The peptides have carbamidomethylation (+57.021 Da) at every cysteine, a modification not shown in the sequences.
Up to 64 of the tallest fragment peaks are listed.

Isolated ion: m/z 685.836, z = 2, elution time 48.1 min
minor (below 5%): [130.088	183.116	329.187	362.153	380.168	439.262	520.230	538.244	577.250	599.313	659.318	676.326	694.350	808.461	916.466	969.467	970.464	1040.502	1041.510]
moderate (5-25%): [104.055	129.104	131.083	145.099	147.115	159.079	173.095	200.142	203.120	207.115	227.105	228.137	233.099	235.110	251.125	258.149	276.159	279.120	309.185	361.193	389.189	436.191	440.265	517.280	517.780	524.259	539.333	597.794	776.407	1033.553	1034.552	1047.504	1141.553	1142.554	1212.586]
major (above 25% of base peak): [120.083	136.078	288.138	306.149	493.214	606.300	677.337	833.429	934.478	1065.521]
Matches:
#1 ASFMTGVALGCEK | secure
Modified residues: only the fixed ones; Backbone bonds with an ion: 11 of 12; Measured neutral mass: 1369.657 Da; Residues the ladder does not order: A1-S2
Marked peaks: y_1 147.12, y_2 276.16, y_3 436.19, y_4 493.21, y_5 606.30, y_6 677.34, y_7 776.41, y_8 833.43, y_9 934.48, y_10 1065.52, y_11 1212.59, b_2 159.08, b_3 306.15, b_5 538.24, y_1-18 129.10, y_1-17 130.09, y_2-18 258.15, y_9-18 916.47, y_10-18 1047.50, y_10-18^2+ 524.26, y_11-18^2+ 597.79, b_3-18 288.14, b_5-18 520.23, b_6-18 577.25, b_7-18 676.33, a_2 131.08, int SF-28 207.12, int GVA 228.14, int MT 233.10, int SF 235.11, int FM-28 251.13, int FM 279.12, int TGVA 329.19, int FMT 380.17, int MTGV 389.19, imm M 104.06, imm F 120.08

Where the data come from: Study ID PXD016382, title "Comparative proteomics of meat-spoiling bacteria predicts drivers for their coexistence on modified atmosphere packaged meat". Experimental condition: material: bacterial cells; medium: meat simulation medium; time: exponential growth phase. Protease for the digest: trypsin. The mass spectrometer used was Q Exactive HF-X, with HCD as the fragmentation method.